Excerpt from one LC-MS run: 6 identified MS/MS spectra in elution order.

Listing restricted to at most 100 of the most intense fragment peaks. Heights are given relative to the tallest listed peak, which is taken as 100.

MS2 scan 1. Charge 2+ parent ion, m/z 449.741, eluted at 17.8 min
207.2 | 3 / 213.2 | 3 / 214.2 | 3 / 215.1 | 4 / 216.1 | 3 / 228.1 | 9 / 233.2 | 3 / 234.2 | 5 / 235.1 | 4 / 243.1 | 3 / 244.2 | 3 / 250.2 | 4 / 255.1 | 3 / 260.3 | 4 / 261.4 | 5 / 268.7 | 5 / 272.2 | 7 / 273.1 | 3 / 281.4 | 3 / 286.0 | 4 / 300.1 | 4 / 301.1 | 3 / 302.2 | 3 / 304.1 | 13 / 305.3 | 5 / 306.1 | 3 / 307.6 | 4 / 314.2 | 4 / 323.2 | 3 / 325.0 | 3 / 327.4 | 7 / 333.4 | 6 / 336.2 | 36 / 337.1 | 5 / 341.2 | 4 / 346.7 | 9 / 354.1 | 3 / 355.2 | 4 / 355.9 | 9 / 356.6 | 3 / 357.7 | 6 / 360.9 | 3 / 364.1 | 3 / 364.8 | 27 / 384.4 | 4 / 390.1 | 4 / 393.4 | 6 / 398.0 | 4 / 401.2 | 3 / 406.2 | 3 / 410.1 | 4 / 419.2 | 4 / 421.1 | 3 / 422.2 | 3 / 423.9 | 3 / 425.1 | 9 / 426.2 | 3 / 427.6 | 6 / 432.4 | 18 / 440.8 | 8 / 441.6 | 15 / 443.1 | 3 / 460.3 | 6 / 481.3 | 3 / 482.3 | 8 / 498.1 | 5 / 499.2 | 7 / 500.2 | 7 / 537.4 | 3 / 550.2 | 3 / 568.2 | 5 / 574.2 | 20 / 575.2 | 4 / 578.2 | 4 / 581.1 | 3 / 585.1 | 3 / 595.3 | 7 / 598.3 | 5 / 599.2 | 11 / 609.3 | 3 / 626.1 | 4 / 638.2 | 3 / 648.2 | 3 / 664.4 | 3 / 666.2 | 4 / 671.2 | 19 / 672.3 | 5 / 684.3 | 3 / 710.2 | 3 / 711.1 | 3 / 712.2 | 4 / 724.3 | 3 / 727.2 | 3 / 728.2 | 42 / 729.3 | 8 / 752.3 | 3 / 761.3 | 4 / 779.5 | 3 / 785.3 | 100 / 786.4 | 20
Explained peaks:
  304.1 y3+ +PST
  574.2 y5+ +NR
  671.2 y6+ +P
  336.2 y6++
  728.2 y7+ +G
  364.8 y7++
  785.3 y8+ +G
  228.1 b3+ +LGG
  595.3 b6+ +PNR
  346.7 b7++ +P
  578.2 b6-NH3+
  440.8 parent-H2O++
  575.2 y5+ isotope
  672.3 y6+ isotope
  729.3 y7+ isotope
  786.4 y8+ isotope
First choice: LGGPNRPST (99%)
Monoisotopic mass: 897.4668 Da | Intensity explained: 48% | Bonds covered: 6 of 8 | Observed mass: 897.467 Da

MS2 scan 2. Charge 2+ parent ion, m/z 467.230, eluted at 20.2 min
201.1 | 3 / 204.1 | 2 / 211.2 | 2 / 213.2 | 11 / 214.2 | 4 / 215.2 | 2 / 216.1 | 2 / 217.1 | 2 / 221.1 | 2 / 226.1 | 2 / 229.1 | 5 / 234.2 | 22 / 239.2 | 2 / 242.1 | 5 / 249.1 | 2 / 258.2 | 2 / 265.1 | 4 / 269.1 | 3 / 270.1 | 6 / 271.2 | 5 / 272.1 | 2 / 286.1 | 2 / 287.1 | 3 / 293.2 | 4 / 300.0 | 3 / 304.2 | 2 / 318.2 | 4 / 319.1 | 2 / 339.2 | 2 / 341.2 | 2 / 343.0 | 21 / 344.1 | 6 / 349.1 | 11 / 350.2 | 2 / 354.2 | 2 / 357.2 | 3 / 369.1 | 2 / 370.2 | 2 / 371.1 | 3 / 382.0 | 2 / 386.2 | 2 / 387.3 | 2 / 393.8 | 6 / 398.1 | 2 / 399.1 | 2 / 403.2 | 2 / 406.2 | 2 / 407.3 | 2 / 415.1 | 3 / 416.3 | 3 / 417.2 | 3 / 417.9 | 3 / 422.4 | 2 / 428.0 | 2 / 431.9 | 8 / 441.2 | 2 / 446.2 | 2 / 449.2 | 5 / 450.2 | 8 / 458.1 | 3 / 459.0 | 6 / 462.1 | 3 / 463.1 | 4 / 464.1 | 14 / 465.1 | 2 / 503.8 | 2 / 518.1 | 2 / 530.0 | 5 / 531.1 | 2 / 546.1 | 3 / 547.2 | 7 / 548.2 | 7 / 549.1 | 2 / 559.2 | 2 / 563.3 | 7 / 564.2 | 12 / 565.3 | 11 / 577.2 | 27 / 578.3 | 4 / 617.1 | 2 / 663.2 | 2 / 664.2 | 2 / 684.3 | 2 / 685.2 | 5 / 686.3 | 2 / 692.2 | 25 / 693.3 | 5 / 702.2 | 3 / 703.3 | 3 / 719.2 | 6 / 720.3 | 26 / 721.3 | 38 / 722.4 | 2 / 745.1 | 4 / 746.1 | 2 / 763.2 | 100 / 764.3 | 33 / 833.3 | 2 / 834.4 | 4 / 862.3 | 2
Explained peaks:
  234.2 y2+ +SK
  349.1 y3+ +D
  464.1 y4+ +D
  577.2 y5+ +L
  692.2 y6+ +D
  763.2 y7+ +A
  862.3 y8+ +V
  431.9 y8++
  242.1 b3+ +AVA
  339.2 b4-H2O+
  350.2 y3+ isotope
  465.1 y4+ isotope
  578.3 y5+ isotope
  693.3 y6+ isotope
  764.3 y7+ isotope
First choice: AVADLDDSK (99%)
Monoisotopic mass: 932.4451 Da | Intensity explained: 42% | Bonds covered: 7 of 8 | Observed mass: 932.445 Da

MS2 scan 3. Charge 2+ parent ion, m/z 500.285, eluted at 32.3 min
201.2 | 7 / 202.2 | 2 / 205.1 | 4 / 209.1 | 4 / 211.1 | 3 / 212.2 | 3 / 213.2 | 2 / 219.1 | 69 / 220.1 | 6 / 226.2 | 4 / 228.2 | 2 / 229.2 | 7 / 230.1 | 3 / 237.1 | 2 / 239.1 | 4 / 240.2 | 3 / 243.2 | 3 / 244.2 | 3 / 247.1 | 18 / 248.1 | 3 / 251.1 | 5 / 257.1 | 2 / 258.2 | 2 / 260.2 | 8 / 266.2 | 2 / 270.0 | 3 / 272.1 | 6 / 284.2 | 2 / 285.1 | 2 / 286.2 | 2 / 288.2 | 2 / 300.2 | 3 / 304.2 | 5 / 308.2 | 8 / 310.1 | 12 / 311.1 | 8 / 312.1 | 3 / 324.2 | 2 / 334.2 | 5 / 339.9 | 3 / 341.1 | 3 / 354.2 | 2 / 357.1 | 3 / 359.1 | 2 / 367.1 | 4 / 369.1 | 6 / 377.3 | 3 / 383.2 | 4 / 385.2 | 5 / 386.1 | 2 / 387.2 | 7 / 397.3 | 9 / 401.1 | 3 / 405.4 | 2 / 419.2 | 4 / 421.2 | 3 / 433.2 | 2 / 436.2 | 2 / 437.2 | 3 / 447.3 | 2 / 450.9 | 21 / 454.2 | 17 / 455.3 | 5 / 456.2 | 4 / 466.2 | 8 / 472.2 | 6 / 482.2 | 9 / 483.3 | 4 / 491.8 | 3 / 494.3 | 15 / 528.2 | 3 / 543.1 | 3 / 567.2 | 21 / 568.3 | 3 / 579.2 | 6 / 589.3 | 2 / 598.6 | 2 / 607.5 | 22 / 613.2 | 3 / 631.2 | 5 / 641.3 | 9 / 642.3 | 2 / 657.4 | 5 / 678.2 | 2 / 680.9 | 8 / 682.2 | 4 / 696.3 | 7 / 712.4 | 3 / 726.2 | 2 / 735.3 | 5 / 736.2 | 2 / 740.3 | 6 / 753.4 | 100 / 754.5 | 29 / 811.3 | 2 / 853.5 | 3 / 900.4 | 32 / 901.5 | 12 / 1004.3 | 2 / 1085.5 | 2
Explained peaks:
  260.2 y2+ +LK
  397.3 y3+ +H
  454.2 y4+ +G
  567.2 y5+ +L
  696.3 y6+ +E
  753.4 y7+ +G
  900.4 y8+ +F
  450.9 y8++
  247.1 b2+ +VF
  304.2 b3+ +G
  433.2 b4+ +E
  740.3 b7+ +LGH
  853.5 b8+ +L
  437.2 y4-NH3+
  229.2 b2-H2O+
  286.2 b3-H2O+
  219.1 a2+
  455.3 y4+ isotope
  568.3 y5+ isotope
  754.5 y7+ isotope
  901.5 y8+ isotope
First choice: VFGELGHLK (99%)
Monoisotopic mass: 998.5549 Da | Intensity explained: 53% | Bonds covered: 8 of 8 | Observed mass: 998.555 Da

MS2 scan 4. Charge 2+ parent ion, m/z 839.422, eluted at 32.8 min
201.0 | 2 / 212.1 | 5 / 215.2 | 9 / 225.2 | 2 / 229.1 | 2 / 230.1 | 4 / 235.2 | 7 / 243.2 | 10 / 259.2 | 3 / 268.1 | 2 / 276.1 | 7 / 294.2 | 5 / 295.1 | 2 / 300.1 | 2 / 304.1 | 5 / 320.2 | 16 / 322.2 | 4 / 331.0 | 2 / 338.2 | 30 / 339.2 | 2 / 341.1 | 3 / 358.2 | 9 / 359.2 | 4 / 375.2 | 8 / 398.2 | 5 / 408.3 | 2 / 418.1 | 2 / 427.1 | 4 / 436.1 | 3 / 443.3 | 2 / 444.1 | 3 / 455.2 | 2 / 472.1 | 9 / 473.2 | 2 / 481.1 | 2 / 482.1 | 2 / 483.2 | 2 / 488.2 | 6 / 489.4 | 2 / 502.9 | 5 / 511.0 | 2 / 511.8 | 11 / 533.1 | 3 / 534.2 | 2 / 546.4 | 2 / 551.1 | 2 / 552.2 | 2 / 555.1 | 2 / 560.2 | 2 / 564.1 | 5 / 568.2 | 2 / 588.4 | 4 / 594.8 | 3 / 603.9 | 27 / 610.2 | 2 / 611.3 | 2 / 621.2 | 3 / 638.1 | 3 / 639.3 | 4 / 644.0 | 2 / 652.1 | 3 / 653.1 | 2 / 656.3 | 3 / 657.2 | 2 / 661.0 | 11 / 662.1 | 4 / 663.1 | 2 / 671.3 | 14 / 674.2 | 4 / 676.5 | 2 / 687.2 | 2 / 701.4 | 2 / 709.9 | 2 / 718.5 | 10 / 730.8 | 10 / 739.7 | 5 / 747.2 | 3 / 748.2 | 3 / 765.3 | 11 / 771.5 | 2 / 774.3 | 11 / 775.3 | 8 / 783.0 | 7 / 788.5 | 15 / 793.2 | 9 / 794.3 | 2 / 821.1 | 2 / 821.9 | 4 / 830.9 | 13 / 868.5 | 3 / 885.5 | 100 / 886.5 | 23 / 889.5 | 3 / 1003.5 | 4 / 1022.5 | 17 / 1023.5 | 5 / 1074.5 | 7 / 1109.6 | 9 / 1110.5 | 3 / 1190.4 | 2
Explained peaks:
  276.1 y2+ +TR
  375.2 y3+ +V
  488.2 y4+ +I
  674.2 y5+ +W
  788.5 y6+ +N
  885.5 y7+ +P
  1022.5 y8+ +H
  511.8 y8++
  1109.6 y9+ +S
  603.9 y10++ +P
  661.0 y11++ +N
  718.5 y12++ +D
  243.2 b2+ +IE
  358.2 b3+ +D
  472.1 b4+ +N
  793.2 b7+ +PSH
  1190.4 b10+ +PNW
  259.2 y2-NH3+
  868.5 y7-NH3+
  551.1 b5-H2O+
  639.3 b6-NH3+
  215.2 a2+
  444.1 a4+
  765.3 a7+
  473.2 b4+ isotope
  794.3 b7+ isotope
  886.5 y7+ isotope
  1023.5 y8+ isotope
  1110.5 y9+ isotope
First choice: IEDNPSHPNWIVTR (99%)
Monoisotopic mass: 1676.8271 Da | Intensity explained: 53% | Bonds covered: 11 of 13 | Observed mass: 1676.829 Da

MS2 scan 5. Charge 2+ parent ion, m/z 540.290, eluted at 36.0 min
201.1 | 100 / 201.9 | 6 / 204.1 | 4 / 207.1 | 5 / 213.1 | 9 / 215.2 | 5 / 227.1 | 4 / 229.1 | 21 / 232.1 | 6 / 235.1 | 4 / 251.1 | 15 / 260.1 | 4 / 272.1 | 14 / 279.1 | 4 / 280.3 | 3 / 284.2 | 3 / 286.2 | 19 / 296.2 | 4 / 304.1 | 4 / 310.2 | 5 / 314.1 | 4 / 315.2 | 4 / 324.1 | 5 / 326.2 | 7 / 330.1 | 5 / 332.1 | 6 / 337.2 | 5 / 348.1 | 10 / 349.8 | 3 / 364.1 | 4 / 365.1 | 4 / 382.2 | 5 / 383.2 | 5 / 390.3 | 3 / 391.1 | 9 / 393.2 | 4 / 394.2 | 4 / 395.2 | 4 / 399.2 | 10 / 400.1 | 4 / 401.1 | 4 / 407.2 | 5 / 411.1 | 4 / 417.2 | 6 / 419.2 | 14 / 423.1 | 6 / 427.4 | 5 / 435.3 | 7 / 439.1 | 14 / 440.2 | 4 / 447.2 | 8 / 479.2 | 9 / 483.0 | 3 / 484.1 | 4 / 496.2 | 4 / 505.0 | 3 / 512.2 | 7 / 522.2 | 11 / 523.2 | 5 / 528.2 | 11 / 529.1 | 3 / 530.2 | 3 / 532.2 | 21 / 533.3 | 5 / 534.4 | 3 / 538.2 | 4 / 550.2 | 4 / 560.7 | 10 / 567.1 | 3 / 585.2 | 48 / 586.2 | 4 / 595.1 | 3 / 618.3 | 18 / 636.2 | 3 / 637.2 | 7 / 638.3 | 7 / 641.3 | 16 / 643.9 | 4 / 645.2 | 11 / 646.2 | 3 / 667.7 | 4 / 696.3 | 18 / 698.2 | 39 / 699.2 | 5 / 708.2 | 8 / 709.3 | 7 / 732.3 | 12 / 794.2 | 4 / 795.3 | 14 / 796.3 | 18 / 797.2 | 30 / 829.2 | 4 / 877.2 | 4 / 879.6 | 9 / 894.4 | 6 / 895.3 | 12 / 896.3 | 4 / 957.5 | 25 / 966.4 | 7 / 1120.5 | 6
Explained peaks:
  204.1 y2+ +GK
  332.1 y3+ +Q
  419.2 y4+ +S
  532.2 y5+ +I
  732.3 y7+ +SI
  201.1 b2+ +EA
  348.1 b3+ +F
  435.3 b4+ +S
  330.1 b3-H2O+
  417.2 b4-H2O+
  530.2 b5-H2O+
  407.2 a4+
  533.3 y5+ isotope
First choice: EAFSIISQGK (99%)
Monoisotopic mass: 1078.5659 Da | Intensity explained: 22% | Bonds covered: 7 of 9 | Observed mass: 1078.565 Da

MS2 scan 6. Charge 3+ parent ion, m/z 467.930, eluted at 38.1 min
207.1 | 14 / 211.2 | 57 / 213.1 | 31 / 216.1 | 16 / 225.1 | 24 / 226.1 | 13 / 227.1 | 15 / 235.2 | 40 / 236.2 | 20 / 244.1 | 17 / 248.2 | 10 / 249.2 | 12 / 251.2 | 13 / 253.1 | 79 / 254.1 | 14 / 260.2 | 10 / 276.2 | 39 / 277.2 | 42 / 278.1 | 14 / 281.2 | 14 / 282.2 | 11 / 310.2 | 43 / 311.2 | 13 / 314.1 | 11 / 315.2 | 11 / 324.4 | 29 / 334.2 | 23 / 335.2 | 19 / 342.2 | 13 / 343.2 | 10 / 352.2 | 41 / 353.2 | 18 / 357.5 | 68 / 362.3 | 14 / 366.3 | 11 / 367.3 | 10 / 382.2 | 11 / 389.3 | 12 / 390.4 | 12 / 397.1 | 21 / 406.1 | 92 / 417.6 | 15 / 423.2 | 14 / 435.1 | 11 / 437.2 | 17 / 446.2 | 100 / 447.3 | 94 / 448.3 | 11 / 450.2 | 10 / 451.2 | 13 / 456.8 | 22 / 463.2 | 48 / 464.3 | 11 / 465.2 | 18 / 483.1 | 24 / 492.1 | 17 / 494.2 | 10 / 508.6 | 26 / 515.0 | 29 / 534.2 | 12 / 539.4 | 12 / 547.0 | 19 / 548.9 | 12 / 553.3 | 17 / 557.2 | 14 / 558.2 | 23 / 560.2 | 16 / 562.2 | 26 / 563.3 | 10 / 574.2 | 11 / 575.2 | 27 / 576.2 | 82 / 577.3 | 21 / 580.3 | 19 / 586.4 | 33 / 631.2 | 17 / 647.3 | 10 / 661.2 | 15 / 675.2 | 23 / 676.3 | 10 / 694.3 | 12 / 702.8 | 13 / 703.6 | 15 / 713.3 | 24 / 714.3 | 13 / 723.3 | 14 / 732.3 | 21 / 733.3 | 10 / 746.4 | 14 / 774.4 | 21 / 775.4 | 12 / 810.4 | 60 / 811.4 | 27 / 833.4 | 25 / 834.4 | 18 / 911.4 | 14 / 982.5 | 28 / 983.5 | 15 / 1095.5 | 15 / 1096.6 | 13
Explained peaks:
  260.2 y2+ +LK
  397.1 y3+ +H
  560.2 y4+ +Y
  631.2 y5+ +A
  732.3 y6+ +T
  833.4 y7+ +T
  417.6 y7++
  244.1 b2+ +NE
  216.1 a2+
  733.3 y6+ isotope
First choice: NELLVTTAYHLK (90%)
Monoisotopic mass: 1400.7664 Da | Intensity explained: 7% | Bonds covered: 7 of 11 | Observed mass: 1400.768 Da

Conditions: Sample: Bacillus subtilis subsp. subtilis NCIB 3610 = ATCC 6051 = DSM 10. Recorded for this sample: strain: NCIB 3610; material: pellicle biofilm cells; time: 32 h. For digestion, trypsin was used. Acquired with HCD fragmentation. Fragment tolerance: 0.5 m/z.